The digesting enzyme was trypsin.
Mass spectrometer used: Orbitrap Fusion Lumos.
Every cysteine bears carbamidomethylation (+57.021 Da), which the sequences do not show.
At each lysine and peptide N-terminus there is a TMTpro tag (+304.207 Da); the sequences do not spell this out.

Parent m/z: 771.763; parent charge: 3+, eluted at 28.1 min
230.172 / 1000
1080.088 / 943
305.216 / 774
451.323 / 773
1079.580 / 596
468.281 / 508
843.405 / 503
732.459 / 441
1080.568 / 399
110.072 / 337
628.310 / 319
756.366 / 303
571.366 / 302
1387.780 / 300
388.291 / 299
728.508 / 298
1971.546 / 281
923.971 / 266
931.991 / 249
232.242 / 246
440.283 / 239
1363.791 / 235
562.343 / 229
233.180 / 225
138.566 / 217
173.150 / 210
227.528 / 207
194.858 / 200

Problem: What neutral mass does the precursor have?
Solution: Multiplying (m/z − 1.00728) by 3 gives a neutral mass of 2312.267 Da.

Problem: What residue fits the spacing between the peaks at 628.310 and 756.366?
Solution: The gap is 128.056, which matches glutamine (Q), residue mass 128.059.

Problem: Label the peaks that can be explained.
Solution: y1 +K 451.323, y4++ +EEK 571.366, b1 +Y 468.281, b2 +C 628.310, b3 +Q 756.366, b4 +S 843.405, b10++ 931.991, y4-H2O++ 562.343, a1 440.283, intact tag 305.216

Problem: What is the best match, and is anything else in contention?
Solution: YCQSLSEEEKK (confidence 99%)

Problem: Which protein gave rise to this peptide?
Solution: Prickle-like protein 1 (Prickle1, Q3U5C7), residues 85 to 95.